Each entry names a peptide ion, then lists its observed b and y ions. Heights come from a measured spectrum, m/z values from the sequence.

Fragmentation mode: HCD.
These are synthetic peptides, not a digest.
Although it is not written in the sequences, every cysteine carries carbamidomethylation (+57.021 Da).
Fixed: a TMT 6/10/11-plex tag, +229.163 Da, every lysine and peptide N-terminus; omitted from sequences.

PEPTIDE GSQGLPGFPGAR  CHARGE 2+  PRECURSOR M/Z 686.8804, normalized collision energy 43
175.1190	61.0 = y1
246.1561	4.0 = y2
287.1917	21.0 = b1
303.1775	3.0 = y3
374.2237	23.0 = b2
400.2303	42.0 = y4
502.2823	31.0 = b3
547.2987	7.0 = y5
559.3038	100.0 = b4
604.3202	6.0 = y6
672.3878	60.0 = b5
701.3729	44.0 = y7
769.4406	4.0 = b6
814.4570	4.0 = y8
826.4620	26.0 = b7
871.4785	10.0 = y9
973.5305	6.0 = b8
999.5370	3.0 = y10
1086.5691	3.0 = y11

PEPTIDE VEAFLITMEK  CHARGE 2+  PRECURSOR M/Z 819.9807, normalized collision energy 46
329.2386	50.0 = b1
376.2757	29.0 = y1
458.2812	100.0 = b2
505.3183	13.0 = y2
529.3184	87.0 = b3
636.3588	9.0 = y3
676.3867	70.0 = b4
737.4065	12.0 = y4
789.4708	26.0 = b5
850.4905	4.0 = y5
902.5549	5.0 = b6
963.5746	2.0 = y6
1003.6025	1.0 = b7

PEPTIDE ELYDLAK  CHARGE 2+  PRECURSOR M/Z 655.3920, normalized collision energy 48
359.2128	100.0 = b1
376.2757	37.0 = y1
447.3128	23.0 = y2
472.2969	30.0 = b2
560.3969	20.0 = y3
635.3602	12.0 = b3
675.4238	8.0 = y4
750.3871	55.0 = b4
838.4872	4.0 = y5
863.4712	6.0 = b5
934.5083	1.0 = b6
951.5712	2.0 = y6

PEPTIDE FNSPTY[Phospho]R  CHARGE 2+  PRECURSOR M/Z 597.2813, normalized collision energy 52
175.1190	100.0 = y1
377.2386	60.0 = b1
418.1486	13.0 = y2
491.2816	71.0 = b2
578.3136	37.0 = b3
616.2491	13.0 = y4
703.2811	5.0 = y5
776.4140	1.0 = b5
817.3240	1.0 = y6

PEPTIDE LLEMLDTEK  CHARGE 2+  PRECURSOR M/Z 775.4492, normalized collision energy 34
343.2543	100.0 = b1
376.2757	76.0 = y1
456.3383	52.0 = b2
505.3183	17.0 = y2
585.3809	70.0 = b3
606.3660	98.0 = y3
716.4214	39.0 = b4
721.3929	41.0 = y4
829.5055	21.0 = b5
834.4770	25.0 = y5
944.5324	53.0 = b6
965.5175	26.0 = y6
1045.5801	5.0 = b7
1094.5601	19.0 = y7
1174.6227	9.0 = b8
1207.6442	25.0 = y8

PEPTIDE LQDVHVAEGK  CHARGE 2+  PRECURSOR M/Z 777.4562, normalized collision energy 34
343.2543	38.0 = b1
376.2757	51.0 = y1
433.2972	46.0 = y2
471.3128	26.0 = b2
562.3398	30.0 = y3
586.3398	100.0 = b3
633.3769	88.0 = y4
685.4082	42.0 = b4
732.4453	45.0 = y5
822.4671	63.0 = b5
869.5042	53.0 = y6
921.5355	39.0 = b6
968.5726	45.0 = y7
1211.6582	25.0 = y9